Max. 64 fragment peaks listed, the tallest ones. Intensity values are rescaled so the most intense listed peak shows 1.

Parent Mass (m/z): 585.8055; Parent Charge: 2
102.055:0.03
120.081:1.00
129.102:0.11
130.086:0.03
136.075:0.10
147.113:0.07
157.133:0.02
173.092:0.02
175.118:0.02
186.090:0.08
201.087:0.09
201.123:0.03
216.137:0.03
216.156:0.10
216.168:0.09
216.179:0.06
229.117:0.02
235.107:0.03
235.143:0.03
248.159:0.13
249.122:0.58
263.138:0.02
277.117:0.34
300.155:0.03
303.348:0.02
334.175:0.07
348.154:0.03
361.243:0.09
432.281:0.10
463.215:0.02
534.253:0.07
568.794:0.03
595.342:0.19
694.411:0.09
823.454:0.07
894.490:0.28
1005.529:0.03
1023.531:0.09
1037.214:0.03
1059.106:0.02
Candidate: FEAEVYALTK
Confidence in the match: 99%
Formula: C55H83N11O17
Monoisotopic mass: 1169.5968 Da
Matched intensity: 87%
Source protein: Elongation factor Tu (tuf, B9L7I8)
Residues: 310-319
Precursor neutral mass: 1169.596 Da
Stretches of unproven order: none
Peak annotations:
102.055:0.03 imm. E
120.081:1.00 imm. F
129.102:0.11 y1-18
130.086:0.03 y1-17
136.075:0.10 imm. Y
147.113:0.07 y1
157.133:0.02 ?
173.092:0.02 int(EA-28)
175.118:0.02 ?
186.090:0.08 ?
201.087:0.09 int(EA)
201.123:0.03 int(EV-28)
216.137:0.03 ?
216.156:0.10 ?
216.168:0.09 ?
216.179:0.06 ?
229.117:0.02 int(EV)
235.107:0.03 int(YA)
235.143:0.03 int(VY-28)
248.159:0.13 y2
249.122:0.58 a2
263.138:0.02 int(VY)
277.117:0.34 b2
300.155:0.03 int(AEV)
303.348:0.02 ?
334.175:0.07 int(VYA)
348.154:0.03 b3
361.243:0.09 y3
432.281:0.10 y4
463.215:0.02 int(AEVY)
534.253:0.07 ?
568.794:0.03 ?
595.342:0.19 y5
694.411:0.09 y6
823.454:0.07 y7
894.490:0.28 y8
1005.529:0.03 y9-18
1023.531:0.09 y9
1037.214:0.03 ?
1059.106:0.02 ?

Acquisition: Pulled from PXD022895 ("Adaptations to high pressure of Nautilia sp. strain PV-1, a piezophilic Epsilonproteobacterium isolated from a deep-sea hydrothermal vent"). The material is from Nautilia sp. PV-1. Protease used: trypsin. Recorded on Q Exactive HF.